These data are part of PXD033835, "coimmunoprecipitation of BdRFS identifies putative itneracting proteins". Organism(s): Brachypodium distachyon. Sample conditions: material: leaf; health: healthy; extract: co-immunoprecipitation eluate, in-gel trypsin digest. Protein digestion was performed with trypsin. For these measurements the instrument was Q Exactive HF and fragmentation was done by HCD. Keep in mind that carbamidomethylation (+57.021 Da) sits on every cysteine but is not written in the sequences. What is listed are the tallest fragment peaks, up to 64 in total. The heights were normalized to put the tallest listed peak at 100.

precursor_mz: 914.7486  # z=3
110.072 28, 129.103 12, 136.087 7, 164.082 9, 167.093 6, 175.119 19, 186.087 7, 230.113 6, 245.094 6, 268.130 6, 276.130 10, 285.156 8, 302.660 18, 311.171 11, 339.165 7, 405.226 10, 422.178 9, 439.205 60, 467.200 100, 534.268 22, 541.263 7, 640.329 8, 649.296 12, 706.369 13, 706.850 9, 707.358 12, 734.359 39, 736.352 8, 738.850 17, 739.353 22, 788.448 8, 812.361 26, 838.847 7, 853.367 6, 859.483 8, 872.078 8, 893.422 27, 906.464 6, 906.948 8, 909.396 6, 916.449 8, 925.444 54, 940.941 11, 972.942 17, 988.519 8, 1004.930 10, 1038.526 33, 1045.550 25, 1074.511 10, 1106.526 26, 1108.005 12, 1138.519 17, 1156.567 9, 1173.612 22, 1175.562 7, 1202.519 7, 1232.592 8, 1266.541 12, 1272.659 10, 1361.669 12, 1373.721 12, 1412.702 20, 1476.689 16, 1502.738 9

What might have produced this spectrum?
ANSGHPGLPM(ox)GCAPM(ox)GHILYDEVMR (confidence 99%)

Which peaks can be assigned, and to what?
{"imm H": 110.07, "y1": 175.12, "b2": 186.09, "internal PM(ox)": 245.09, "y3": 405.23, "a5": 439.21, "b5": 467.20, "y4": 534.27, "y5": 649.30, "y12-CH4SO 2+": 706.85, "y12-CH4SO 2+ isotope": 707.36, "b8": 734.36, "y12 2+": 738.85, "y12 2+ isotope": 739.35, "y6": 812.36, "b18 2+": 909.40, "y7": 925.44, "y17-CH4SO 2+": 972.94, "y17 2+": 1004.93, "y8": 1038.53, "y20 2+": 1138.52, "b13": 1266.54, "y12-CH4SO": 1412.70, "y12": 1476.69}